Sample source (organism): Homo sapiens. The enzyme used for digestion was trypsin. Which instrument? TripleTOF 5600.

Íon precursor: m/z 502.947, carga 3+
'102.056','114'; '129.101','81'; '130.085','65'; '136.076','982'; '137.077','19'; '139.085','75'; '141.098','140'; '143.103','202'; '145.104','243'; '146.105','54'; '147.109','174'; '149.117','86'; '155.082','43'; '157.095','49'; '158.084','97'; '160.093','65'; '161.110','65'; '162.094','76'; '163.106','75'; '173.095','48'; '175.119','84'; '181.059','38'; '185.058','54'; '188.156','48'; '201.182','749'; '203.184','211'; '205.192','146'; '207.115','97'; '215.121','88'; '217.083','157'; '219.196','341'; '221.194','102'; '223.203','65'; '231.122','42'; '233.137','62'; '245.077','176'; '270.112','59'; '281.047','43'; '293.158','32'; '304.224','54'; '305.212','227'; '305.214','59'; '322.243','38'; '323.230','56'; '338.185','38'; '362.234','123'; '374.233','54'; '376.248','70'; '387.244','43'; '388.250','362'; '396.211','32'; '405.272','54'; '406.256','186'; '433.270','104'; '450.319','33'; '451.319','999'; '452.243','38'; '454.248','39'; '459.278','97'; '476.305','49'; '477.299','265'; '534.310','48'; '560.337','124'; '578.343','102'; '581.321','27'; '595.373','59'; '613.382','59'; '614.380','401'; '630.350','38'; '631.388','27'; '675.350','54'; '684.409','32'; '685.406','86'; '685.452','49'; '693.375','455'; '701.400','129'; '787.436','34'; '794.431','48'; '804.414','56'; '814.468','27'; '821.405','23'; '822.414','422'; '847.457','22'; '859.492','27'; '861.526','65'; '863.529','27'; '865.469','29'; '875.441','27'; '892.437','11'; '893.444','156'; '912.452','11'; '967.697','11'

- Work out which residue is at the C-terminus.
  Lysine (K).

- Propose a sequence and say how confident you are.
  {"[+304.2054]-TATDEAYK[+304.2054]": "99%"}

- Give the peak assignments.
  102.056  imm(E)
136.076  imm(Y)
217.083  internal TD
245.077  internal DE
305.212  cleaved tag
406.256  b1+
451.319  y1+
459.278  b2-H2O+
477.299  b2+
560.337  b3-H2O+
578.343  b3+
614.380  y2+
675.350  b4-H2O+
685.406  y3+
693.375  b4+
804.414  b5-H2O+
814.468  y4+
822.414  b5+
875.441  b6-H2O+
893.444  b6+
912.452  y5-NH3+

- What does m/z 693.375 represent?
  Identity of m/z 693.375: b4+ - the first 4 residues (TATD), charge 1+.

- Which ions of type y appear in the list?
  y1, y2, y3 and y4.

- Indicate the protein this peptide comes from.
  Spectrin alpha chain, non-erythrocytic 1 (SPTAN1, Q13813), residues 595 to 602.

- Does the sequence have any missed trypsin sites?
  Missed cleavages: none.